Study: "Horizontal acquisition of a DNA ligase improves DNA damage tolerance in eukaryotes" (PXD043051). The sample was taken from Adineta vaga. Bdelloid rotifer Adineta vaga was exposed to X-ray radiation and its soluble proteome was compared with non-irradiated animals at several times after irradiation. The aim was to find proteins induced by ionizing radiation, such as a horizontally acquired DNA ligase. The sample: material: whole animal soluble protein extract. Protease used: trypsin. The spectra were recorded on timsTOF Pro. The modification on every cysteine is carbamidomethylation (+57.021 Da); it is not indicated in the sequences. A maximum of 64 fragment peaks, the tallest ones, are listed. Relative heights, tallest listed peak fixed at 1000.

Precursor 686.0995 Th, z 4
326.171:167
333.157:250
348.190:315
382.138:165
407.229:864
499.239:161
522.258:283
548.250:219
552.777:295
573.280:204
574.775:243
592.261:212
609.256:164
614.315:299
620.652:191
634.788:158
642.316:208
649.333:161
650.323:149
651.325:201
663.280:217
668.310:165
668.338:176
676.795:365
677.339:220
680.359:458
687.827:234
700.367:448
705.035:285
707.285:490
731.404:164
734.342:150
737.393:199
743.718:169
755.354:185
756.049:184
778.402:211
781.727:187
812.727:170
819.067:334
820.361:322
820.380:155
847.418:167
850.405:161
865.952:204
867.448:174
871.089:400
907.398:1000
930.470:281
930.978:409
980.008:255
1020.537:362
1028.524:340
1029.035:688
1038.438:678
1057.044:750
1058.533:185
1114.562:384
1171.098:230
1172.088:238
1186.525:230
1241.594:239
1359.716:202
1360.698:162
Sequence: IASENNGPVEENKPIEELKQDPYK - confident
Precursor error: +4.9 ppm; Source protein: Glycylpeptide N-tetradecanoyltransferase (EDS130_LOCUS2090, A0A813PAB0); Residues whose order the peaks leave open: I1-E4, E11-K13, P14-E16, E17-L18, P22-K24
What each peak is:
407.229,y3
522.258,y4
650.323,y5
778.402,y6
1020.537,y8
1359.716,y11
680.359,y11²⁺
865.952,y14²⁺
930.470,y15²⁺
620.652,y15³⁺
980.008,y16²⁺
1028.524,y17²⁺
1057.044,y18²⁺
705.035,y18³⁺
1171.098,y20²⁺
668.310,b7-H2O
326.171,int PVE
930.978,y15²⁺ isotope